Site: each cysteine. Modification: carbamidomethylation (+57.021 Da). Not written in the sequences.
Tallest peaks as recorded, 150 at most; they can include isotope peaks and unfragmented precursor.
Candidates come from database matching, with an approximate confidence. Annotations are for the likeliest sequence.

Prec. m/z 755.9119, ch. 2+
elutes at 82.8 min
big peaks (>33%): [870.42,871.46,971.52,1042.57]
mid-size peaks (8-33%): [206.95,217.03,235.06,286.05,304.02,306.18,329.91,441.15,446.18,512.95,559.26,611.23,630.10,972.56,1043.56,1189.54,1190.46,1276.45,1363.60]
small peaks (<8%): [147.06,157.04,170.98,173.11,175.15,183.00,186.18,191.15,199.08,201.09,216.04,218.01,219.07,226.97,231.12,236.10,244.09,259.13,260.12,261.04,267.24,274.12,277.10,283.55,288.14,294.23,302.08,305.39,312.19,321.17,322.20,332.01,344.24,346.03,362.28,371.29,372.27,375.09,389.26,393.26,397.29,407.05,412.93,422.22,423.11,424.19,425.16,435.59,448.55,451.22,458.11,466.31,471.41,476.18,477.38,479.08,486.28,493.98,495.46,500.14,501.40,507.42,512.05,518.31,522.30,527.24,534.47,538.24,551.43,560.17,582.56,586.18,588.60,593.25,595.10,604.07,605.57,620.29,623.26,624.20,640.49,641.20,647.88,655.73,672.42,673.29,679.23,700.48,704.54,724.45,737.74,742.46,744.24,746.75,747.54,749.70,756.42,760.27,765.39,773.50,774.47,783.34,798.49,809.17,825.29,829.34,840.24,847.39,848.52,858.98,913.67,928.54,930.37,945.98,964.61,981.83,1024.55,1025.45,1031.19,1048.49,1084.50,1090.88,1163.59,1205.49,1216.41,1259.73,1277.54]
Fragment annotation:
147.06 → y1
260.12 → y2
389.26 → y3
446.18 → y4
559.26 → y5
672.42 → y6
773.50 → y7
870.42 → y8
971.52 → y9
1042.57 → y10
1189.54 → y11
1276.45 → y12
1363.60 → y13
235.06 → b2
641.20 → b6
1024.55 → y10-H2O
512.95 → y10-H2O 2+
217.03 → b2-H2O
304.02 → b3-H2O
451.22 → b4-H2O
623.26 → b6-H2O
206.95 → a2
441.15 → a4
560.17 → y5 M+1
624.20 → b6-H2O M+1
871.46 → y8 M+1
972.56 → y9 M+1
1043.56 → y10 M+1
1190.46 → y11 M+1
1277.54 → y12 M+1
Sequence: FSSFATPTIIGEIK [99%]
Mods: none
Chemical formula: C71H111N15O21
Monoisotopic mass: 1509.8079 Da
Error: +0.9 ppm
Intensity explained: 51%
Bonds covered: 13 of 13
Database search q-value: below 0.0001
Source protein: RNA polymerase sigma-70 factor, sigma-B/F/G subfamily (HMPREF0389_01178, D6GSU1)
Location: 95-108
Species: Filifactor alocis
Neutral mass: 1509.809 Da

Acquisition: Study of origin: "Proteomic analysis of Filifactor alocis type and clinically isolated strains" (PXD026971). Taxon: Filifactor alocis. Experimental condition: material: cells; medium: fastidious anaerobe agar; time: 3 days; extract: tryptic digest (PreOmics iST). Proteolysis: trypsin. Instrument: Orbitrap Fusion (fragmentation by HCD). Fragment tolerance: 0.5 m/z.